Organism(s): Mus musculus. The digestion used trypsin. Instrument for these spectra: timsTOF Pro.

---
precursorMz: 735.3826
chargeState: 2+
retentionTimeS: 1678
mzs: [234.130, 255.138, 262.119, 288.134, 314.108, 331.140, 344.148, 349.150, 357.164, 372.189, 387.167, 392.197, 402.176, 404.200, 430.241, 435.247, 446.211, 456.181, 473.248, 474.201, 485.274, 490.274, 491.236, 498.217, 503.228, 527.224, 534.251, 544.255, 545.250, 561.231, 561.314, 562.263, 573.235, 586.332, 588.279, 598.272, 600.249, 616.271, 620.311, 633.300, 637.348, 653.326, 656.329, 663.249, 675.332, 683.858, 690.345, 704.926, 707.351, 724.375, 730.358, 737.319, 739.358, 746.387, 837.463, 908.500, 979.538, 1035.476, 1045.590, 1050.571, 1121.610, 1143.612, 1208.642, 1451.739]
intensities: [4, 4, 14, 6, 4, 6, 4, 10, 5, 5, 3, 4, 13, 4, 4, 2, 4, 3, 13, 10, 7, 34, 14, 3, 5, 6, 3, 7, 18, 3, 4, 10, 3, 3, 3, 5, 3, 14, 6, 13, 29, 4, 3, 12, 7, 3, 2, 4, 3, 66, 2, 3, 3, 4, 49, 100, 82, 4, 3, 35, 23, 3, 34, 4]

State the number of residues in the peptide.
14 residues.

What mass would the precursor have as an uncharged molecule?
1468.751 Da, where the mass equals 2 times (m/z − 1.00728).

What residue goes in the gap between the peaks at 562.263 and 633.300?
A gap of 71.037 fits alanine (A), residue mass 71.037.

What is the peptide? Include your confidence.
NFSAAAAISFPFAR
Confidence: almost certain, 99%

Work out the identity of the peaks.
mz,ion
262.119,b2
331.140,b3-H2O
349.150,b3
392.197,FPF internal
402.176,b4-H2O
473.248,y4-NH3
474.201,b5-NH3
490.274,y4
544.255,b6-H2O
561.314,y11++
562.263,b6
616.271,b7-NH3
633.300,b7
637.348,y5
707.351,y6-NH3
724.375,y6
746.387,b8
837.463,y7
908.500,y8
979.538,y9
1050.571,y10
1121.610,y11
1208.642,y12

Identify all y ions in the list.
y4, y5, y6, y7, y8, y9, y10, y11 and y12.

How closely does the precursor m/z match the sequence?
Error +3.0 ppm vs. calculated m/z 735.3804.

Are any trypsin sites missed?
No site was missed.